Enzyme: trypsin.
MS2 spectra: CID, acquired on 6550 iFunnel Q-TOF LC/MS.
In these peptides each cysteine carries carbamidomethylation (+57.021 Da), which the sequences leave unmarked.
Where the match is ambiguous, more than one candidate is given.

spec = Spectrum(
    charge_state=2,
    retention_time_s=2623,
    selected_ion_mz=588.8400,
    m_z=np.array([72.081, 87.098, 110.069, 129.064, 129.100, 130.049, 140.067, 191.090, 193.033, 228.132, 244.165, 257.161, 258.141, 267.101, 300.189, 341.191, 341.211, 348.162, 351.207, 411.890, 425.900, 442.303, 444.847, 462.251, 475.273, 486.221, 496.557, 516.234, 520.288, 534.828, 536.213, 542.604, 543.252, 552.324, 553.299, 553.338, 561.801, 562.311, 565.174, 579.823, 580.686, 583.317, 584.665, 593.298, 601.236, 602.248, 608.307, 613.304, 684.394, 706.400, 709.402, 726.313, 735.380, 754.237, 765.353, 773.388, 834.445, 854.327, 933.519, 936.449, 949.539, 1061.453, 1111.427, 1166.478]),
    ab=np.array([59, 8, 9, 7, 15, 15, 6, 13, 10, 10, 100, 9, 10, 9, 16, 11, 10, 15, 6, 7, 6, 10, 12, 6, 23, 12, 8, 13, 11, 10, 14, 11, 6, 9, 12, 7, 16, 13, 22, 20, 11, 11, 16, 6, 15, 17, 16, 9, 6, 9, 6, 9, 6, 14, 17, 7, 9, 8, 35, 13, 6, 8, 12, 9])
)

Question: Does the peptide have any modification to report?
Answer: None to report.

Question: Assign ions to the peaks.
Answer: {"72.081": "immonium V", "110.069": "immonium H", "129.064": "b2", "228.132": "b3", "244.165": "y2", "442.303": "y4", "475.273": "y8^2", "553.338": "y5-18", "735.380": "b7", "834.445": "b8", "933.519": "b9", "949.539": "y8"}

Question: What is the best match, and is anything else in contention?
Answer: {"GAVLQHEVVPK": "very likely, 95%"}

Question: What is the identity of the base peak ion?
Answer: The ion y2 accounts for m/z 244.165: the last 2 residues (PK), charge 1+.

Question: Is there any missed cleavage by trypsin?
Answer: Missed sites: 0.